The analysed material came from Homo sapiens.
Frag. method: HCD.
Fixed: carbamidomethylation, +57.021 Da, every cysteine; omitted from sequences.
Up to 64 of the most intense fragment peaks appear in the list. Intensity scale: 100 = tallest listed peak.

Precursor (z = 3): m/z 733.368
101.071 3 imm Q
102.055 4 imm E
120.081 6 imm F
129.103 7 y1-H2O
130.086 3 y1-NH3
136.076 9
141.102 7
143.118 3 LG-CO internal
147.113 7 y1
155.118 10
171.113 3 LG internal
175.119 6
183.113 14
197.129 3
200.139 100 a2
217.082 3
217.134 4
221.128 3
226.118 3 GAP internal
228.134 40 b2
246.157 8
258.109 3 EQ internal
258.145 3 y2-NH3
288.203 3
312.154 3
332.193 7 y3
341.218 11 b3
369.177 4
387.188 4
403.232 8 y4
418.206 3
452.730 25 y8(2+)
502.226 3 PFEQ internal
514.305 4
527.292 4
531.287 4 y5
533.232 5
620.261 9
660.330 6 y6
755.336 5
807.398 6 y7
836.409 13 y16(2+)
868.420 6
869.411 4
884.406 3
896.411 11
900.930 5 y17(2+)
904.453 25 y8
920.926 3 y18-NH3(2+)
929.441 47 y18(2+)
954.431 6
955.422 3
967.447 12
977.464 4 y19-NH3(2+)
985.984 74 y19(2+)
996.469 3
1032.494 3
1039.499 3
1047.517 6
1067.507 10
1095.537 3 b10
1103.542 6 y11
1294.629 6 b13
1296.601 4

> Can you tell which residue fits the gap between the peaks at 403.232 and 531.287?
The step is 128.055; glutamine (Q) has residue mass 128.059 and matches it.

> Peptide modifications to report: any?
Modifications to report: none.

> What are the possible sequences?
#1 NILGEARPEDAGAPFEQAGQK | 99%

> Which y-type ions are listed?
y1, y3, y4, y5, y6, y7, y8, y11, y16, y17, y18 and y19.

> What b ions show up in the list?
b2, b3, b10 and b13.